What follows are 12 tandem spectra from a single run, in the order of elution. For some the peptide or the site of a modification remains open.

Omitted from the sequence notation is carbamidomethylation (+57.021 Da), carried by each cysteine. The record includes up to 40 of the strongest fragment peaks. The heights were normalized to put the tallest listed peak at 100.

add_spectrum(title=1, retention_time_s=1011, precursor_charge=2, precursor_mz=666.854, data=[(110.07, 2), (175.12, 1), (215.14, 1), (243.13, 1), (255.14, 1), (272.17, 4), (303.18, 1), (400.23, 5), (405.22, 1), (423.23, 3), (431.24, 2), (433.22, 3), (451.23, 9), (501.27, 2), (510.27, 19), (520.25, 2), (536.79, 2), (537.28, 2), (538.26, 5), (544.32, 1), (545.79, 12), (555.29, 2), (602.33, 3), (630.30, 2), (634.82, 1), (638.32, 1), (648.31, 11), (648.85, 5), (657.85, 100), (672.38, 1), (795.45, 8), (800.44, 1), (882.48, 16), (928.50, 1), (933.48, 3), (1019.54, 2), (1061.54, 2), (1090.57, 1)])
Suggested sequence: ELAHSQPAVQPR 0.99
Elemental formula: C57H93N19O18; Calculated monoisotopic mass: 1331.6946 Da; Cleavages seen: 8 of 11
Matched peaks: 175.12 (y1), 272.17 (y2), 400.23 (y3), 795.45 (y7), 882.48 (y8), 1019.54 (y9), 510.27 (y9^2), 1090.57 (y10), 545.79 (y10^2), 602.33 (y11^2), 243.13 (b2), 451.23 (b4), 538.26 (b5), 933.48 (b9), 1061.54 (b10), 255.14 (y2-17), 501.27 (y9-18^2), 536.79 (y10-18^2), 537.28 (y10-17^2), 433.22 (b4-18), 520.25 (b5-18), 648.31 (b6-18), 215.14 (a2), 423.23 (a4), 657.85 (precursor-18^2), 110.07 (immonium H)

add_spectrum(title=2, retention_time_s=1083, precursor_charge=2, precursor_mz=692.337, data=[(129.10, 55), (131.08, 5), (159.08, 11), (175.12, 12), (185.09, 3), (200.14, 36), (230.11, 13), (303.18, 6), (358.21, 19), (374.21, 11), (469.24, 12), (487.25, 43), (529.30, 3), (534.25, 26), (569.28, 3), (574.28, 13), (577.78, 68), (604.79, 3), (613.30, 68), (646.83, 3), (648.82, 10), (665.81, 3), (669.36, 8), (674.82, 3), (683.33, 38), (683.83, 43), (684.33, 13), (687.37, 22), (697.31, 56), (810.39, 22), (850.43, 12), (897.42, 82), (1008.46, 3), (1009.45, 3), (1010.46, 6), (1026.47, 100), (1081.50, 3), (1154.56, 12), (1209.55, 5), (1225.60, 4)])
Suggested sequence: SAAKESLYCAQR 0.99
Elemental formula: C57H94N18O20S; Calculated monoisotopic mass: 1382.6612 Da; Cleavages seen: 11 of 11
Matched peaks: 175.12 (y1), 303.18 (y2), 374.21 (y3), 534.25 (y4), 697.31 (y5), 810.39 (y6), 897.42 (y7), 1026.47 (y8), 1154.56 (y9), 577.78 (y9^2), 1225.60 (y10), 613.30 (y10^2), 648.82 (y11^2), 159.08 (b2), 230.11 (b3), 358.21 (b4), 487.25 (b5), 574.28 (b6), 687.37 (b7), 850.43 (b8), 1010.46 (b9), 1081.50 (b10), 1209.55 (b11), 1008.46 (y8-18), 569.28 (y9-17^2), 604.79 (y10-17^2), 469.24 (b5-18), 669.36 (b7-18), 131.08 (a2), 683.33 (precursor-18^2), 200.14 (int. AK), 683.83 (precursor-18^2 M+1), 1009.45 (y8-18 M+1)

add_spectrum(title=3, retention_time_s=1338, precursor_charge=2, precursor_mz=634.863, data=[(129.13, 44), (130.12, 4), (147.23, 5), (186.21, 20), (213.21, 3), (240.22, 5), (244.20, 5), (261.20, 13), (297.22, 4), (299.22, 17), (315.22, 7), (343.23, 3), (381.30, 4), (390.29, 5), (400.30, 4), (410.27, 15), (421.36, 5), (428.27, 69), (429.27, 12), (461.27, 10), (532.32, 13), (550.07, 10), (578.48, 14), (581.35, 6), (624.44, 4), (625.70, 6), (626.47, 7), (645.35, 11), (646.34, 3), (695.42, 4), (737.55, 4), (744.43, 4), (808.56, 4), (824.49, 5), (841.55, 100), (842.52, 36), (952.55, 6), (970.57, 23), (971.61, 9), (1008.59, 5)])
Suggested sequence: LGKEPVLAAENK 0.90
Elemental formula: C56H97N15O18; Calculated monoisotopic mass: 1267.7136 Da; Cleavages seen: 3 of 11
Matched peaks: 645.35 (y6), 744.43 (y7), 1008.59 (b10)

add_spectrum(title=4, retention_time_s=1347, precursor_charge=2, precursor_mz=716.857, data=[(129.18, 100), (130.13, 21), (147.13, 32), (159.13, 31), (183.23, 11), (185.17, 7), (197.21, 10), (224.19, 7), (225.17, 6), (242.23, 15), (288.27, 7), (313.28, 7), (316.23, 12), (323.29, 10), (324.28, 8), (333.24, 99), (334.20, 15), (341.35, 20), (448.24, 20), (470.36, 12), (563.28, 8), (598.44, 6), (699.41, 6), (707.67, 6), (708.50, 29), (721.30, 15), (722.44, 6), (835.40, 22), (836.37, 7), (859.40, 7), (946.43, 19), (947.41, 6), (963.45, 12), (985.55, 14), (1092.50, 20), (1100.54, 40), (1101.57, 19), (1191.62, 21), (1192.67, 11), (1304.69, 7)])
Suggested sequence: KLVEQNGTDDWK 0.60; or something else 0.40
Matched peaks: 721.30 (y6), 1100.54 (b10)

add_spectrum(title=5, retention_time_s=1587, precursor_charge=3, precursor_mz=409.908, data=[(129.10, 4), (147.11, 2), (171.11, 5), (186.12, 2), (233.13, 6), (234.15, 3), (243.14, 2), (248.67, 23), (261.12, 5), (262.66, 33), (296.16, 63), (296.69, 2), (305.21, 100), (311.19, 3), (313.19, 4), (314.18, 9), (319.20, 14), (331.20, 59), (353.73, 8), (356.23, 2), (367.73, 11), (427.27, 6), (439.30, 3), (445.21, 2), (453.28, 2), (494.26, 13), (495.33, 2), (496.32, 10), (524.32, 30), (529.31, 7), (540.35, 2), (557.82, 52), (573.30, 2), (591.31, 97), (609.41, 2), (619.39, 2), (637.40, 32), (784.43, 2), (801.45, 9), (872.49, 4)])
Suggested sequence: LGGKAPLPYPSK 0.99
Elemental formula: C58H94N14O15; Calculated monoisotopic mass: 1226.7023 Da; Cleavages seen: 10 of 11
Matched peaks: 147.11 (y1), 234.15 (y2), 331.20 (y3), 494.26 (y4), 591.31 (y5), 296.16 (y5^2), 801.45 (y7), 872.49 (y8), 529.31 (y10^2), 557.82 (y11^2), 171.11 (b2), 356.23 (b4), 427.27 (b5), 524.32 (b6), 262.66 (b6^2), 637.40 (b7), 319.20 (b7^2), 367.73 (b8^2), 129.10 (y1-18), 313.19 (y3-18), 573.30 (y5-18), 784.43 (y7-17), 619.39 (b7-18), 496.32 (a6), 609.41 (a7), 186.12 (int. GK), 233.13 (int. PY-28), 243.14 (int. GGK), 261.12 (int. PY), 314.18 (int. GGKA), 445.21 (int. PYPS)

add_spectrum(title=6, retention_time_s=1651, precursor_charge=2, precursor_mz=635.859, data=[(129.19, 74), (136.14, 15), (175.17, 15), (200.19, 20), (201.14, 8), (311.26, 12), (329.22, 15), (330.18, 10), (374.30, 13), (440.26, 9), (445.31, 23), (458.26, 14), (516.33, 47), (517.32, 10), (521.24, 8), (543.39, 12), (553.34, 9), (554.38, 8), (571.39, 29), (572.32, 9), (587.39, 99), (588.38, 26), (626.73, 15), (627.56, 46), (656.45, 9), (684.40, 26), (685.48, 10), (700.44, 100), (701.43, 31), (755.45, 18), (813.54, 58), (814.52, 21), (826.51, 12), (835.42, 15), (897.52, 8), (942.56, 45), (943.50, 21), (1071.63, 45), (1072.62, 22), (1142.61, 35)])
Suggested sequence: KAEELLAAAAQR 0.60; or something else 0.40
Matched peaks: 1142.61 (y11), 684.40 (b6), 440.26 (b9-18^2)

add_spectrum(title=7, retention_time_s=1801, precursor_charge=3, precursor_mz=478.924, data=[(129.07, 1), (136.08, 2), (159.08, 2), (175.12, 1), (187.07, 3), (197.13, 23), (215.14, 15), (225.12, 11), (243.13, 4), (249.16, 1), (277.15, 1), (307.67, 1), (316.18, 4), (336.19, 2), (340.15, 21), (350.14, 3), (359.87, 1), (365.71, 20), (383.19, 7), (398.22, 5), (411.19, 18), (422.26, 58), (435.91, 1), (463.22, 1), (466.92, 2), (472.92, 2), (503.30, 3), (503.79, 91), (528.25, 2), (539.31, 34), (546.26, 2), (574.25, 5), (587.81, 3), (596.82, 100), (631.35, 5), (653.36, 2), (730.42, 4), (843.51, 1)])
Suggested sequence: EIDAYIVQAKER 0.99
Elemental formula: C63H103N17O21; Calculated monoisotopic mass: 1433.7514 Da; Cleavages seen: 9 of 11
Matched peaks: 175.12 (y1), 503.30 (y4), 631.35 (y5), 316.18 (y5^2), 730.42 (y6), 365.71 (y6^2), 843.51 (y7), 422.26 (y7^2), 503.79 (y8^2), 539.31 (y9^2), 359.87 (y9^3), 596.82 (y10^2), 398.22 (y10^3), 653.36 (y11^2), 435.91 (y11^3), 243.13 (b2), 307.67 (y5-17^2), 587.81 (y10-18^2), 225.12 (b2-18), 340.15 (b3-18), 411.19 (b4-18), 574.25 (b5-18), 215.14 (a2), 472.92 (precursor-18^3), 159.08 (int. DA-28), 187.07 (int. DA), 249.16 (int. YI-28), 277.15 (int. YI), 350.14 (int. DAY), 463.22 (int. IDAY), 136.08 (immonium Y)

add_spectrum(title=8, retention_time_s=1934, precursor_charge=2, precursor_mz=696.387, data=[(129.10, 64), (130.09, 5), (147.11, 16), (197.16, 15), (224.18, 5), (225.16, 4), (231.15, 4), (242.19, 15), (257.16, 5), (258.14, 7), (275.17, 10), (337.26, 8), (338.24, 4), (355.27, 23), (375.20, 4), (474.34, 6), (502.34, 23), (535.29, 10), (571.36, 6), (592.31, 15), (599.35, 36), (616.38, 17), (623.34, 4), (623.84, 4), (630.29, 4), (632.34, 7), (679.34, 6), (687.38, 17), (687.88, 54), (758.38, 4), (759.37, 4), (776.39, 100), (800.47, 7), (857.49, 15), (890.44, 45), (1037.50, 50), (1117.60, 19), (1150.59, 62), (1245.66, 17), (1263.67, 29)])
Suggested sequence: KLLFNPSGPYQK 0.99
Elemental formula: C66H102N16O17; Calculated monoisotopic mass: 1390.7609 Da; Cleavages seen: 10 of 11
Matched peaks: 147.11 (y1), 275.17 (y2), 535.29 (y4), 592.31 (y5), 679.34 (y6), 776.39 (y7), 890.44 (y8), 1037.50 (y9), 1150.59 (y10), 1263.67 (y11), 632.34 (y11^2), 242.19 (b2), 355.27 (b3), 502.34 (b4), 616.38 (b5), 800.47 (b7), 857.49 (b8), 1117.60 (b10), 1245.66 (b11), 623.34 (b11^2), 129.10 (y1-18), 130.09 (y1-17), 257.16 (y2-18), 258.14 (y2-17), 758.38 (y7-18), 759.37 (y7-17), 224.18 (b2-18), 225.16 (b2-17), 337.26 (b3-18), 338.24 (b3-17), 599.35 (b5-17), 474.34 (a4), 687.38 (precursor-18^2), 687.88 (precursor-17^2), 375.20 (int. LFN), 630.29 (int. PSGPYQ), 623.84 (b11^2 M+1)

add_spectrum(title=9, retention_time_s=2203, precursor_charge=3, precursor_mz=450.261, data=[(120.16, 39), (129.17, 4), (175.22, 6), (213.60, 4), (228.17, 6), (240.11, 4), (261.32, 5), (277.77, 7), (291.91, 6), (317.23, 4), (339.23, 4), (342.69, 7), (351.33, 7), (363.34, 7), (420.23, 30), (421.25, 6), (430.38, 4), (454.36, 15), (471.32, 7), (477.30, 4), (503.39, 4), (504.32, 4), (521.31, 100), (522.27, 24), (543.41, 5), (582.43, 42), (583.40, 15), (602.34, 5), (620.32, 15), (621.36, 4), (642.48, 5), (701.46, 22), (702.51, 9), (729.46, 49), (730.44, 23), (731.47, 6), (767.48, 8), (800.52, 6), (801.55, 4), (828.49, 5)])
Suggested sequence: ARLLQFVTGSTR 0.60; or something else 0.40
Matched peaks: none made

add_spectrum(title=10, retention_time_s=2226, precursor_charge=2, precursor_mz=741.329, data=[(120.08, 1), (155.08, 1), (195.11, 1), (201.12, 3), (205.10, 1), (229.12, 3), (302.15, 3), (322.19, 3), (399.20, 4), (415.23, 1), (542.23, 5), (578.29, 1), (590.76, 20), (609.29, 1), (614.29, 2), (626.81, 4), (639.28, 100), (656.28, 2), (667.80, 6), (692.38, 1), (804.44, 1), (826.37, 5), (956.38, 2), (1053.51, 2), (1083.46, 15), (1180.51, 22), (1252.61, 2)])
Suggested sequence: FGPPPCPDYEFR 0.99
Elemental formula: C69H92N16O19S; Calculated monoisotopic mass: 1480.6445 Da; Cleavages seen: 7 of 11
Matched peaks: 322.19 (y2), 614.29 (y4), 826.37 (y6), 1083.46 (y8), 542.23 (y8^2), 1180.51 (y9), 590.76 (y9^2), 639.28 (y10^2), 667.80 (y11^2), 205.10 (b2), 302.15 (b3), 399.20 (b4), 656.28 (b6), 155.08 (int. GP), 195.11 (int. PP), 120.08 (immonium F)

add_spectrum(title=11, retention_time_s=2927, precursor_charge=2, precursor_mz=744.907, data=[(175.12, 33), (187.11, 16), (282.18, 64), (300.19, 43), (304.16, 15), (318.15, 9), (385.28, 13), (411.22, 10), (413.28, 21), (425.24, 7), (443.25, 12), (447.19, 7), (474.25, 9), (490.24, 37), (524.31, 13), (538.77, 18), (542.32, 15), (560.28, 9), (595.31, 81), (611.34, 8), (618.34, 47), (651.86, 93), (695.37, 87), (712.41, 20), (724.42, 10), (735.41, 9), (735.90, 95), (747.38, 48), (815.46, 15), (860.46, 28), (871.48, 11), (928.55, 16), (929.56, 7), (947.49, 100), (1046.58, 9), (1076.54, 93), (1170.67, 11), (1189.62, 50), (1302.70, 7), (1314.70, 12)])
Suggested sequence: VSILESLEKWER 0.99
Elemental formula: C67H109N17O21; Calculated monoisotopic mass: 1487.7984 Da; Cleavages seen: 11 of 11
Matched peaks: 175.12 (y1), 304.16 (y2), 490.24 (y3), 618.34 (y4), 747.38 (y5), 860.46 (y6), 947.49 (y7), 474.25 (y7^2), 1076.54 (y8), 538.77 (y8^2), 1189.62 (y9), 595.31 (y9^2), 1302.70 (y10), 651.86 (y10^2), 695.37 (y11^2), 187.11 (b2), 300.19 (b3), 413.28 (b4), 542.32 (b5), 871.48 (b8), 1314.70 (b11), 282.18 (b3-18), 524.31 (b5-18), 611.34 (b6-18), 724.42 (b7-18), 385.28 (a4), 735.90 (precursor-18^2), 443.25 (int. SILE)

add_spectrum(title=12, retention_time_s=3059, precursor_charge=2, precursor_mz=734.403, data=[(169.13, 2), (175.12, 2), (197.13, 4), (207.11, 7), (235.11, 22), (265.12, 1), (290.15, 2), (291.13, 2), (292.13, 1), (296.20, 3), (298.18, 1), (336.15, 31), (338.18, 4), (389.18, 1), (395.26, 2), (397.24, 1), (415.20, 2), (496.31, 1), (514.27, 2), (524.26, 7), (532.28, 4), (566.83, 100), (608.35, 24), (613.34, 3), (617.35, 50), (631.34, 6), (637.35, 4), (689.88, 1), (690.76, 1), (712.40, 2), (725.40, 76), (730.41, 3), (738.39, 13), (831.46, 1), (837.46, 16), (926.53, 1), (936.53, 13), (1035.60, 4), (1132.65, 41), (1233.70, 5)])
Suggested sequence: AYTPVVVTLWYR 0.99
Elemental formula: C72H106N16O17; Calculated monoisotopic mass: 1466.7922 Da; Cleavages seen: 10 of 11
Matched peaks: 175.12 (y1), 338.18 (y2), 524.26 (y3), 637.35 (y4), 738.39 (y5), 837.46 (y6), 936.53 (y7), 1035.60 (y8), 1132.65 (y9), 566.83 (y9^2), 1233.70 (y10), 617.35 (y10^2), 235.11 (b2), 336.15 (b3), 532.28 (b5), 631.34 (b6), 730.41 (b7), 831.46 (b8), 608.35 (y10-18^2), 689.88 (y11-18^2), 415.20 (b4-18), 514.27 (b5-18), 613.34 (b6-18), 712.40 (b7-18), 926.53 (b9-18), 207.11 (a2), 725.40 (precursor-18^2), 169.13 (int. PV-28), 197.13 (int. PV), 265.12 (int. YT), 296.20 (int. PVV), 298.18 (int. TPV), 395.26 (int. PVVV), 397.24 (int. TPVV), 496.31 (int. PVVVT)

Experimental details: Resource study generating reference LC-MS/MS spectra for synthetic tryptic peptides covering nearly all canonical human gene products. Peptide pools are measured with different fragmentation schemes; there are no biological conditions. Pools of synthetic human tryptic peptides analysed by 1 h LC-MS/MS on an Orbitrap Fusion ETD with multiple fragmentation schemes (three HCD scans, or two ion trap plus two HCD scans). Note that fragmentation was by HCD. Material: synthetic peptides.